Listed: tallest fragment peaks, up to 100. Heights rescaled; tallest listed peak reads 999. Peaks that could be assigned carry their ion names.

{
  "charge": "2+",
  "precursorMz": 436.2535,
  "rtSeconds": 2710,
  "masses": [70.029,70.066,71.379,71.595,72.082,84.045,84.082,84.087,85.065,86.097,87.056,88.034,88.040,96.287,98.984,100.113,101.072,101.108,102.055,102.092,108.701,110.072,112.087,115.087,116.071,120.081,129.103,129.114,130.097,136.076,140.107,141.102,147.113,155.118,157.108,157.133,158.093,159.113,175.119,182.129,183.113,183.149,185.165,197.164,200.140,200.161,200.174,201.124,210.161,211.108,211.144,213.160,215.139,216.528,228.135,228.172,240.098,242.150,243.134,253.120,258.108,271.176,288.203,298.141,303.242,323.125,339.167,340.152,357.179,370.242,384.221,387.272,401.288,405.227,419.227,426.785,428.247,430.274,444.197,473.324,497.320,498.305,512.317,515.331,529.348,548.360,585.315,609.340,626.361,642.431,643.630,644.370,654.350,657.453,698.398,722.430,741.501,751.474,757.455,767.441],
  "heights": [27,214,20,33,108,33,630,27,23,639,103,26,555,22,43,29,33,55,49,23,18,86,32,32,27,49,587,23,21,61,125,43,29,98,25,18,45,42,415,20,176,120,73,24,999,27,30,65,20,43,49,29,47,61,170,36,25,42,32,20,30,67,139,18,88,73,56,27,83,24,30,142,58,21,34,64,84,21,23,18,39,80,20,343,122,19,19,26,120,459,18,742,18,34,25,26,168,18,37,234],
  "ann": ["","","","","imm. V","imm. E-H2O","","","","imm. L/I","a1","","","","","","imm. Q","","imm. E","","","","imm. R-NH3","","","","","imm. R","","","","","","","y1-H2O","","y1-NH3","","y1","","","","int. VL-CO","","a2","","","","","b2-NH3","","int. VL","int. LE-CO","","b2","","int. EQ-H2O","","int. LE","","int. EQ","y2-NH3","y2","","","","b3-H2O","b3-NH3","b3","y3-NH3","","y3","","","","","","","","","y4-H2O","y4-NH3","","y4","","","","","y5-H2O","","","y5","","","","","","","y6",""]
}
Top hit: NLEQVLR
Estimated probability: 90%
Matched intensity: 47%; Backbone bonds with an ion: 6 of 6

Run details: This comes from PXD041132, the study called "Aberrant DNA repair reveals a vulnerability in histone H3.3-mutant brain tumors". The sample comes from Homo sapiens. Sample conditions: strain: U2OS; material: cells (histone gel bands from total extract). The proteins had been digested by trypsin. Spectra from Q Exactive HF, fragmentation method HCD.